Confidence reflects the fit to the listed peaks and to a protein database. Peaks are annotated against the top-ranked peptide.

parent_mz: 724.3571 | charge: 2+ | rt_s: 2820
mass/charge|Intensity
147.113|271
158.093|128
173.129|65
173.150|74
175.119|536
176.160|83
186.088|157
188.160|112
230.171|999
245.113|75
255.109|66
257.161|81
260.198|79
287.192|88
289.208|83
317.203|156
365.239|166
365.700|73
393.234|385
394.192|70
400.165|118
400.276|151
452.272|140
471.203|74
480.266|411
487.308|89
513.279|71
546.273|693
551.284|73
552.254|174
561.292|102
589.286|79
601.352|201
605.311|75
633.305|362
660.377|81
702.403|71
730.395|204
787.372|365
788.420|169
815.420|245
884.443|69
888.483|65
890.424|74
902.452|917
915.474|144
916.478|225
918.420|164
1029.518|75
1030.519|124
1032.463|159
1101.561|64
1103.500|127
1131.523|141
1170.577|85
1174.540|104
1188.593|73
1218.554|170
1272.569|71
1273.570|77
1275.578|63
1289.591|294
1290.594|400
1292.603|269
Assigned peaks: 175.119 y1, 815.420 y8, 902.452 y9, 1131.523 y12, 317.203 b1, 546.273 b4, 633.305 b5, 787.372 b7, 918.420 b8, 1032.463 b9, 1103.500 b10, 1174.540 b11, 158.093 y1-17, 257.161 y2-17, 513.279 y5-17, 884.443 y9-18, 289.208 a1, 605.311 a5, 890.424 a8, 400.165 internal PGMN, 471.203 internal PGMNA, 230.171 whole tag
Match: [TMT6plex]-SGGDSPGMNAAVR
Assignment confidence: firm
Next best: none found
Mods: a TMT 6/10/11-plex tag on the N-terminus | Error: -6.3 ppm | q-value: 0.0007 | From protein: ATP-dependent 6-phosphofructokinase subunit alpha (PFK1, P16861) | Observed mass: 1446.700 Da | Cleavage: one end was not made by the enzyme

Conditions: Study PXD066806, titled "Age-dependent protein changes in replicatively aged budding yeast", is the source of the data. Taxon: Saccharomyces cerevisiae. Sample details: strain: BY4743 (diploid); material: isolated nuclei. Digestion: trypsin. MS instrument: Q Exactive.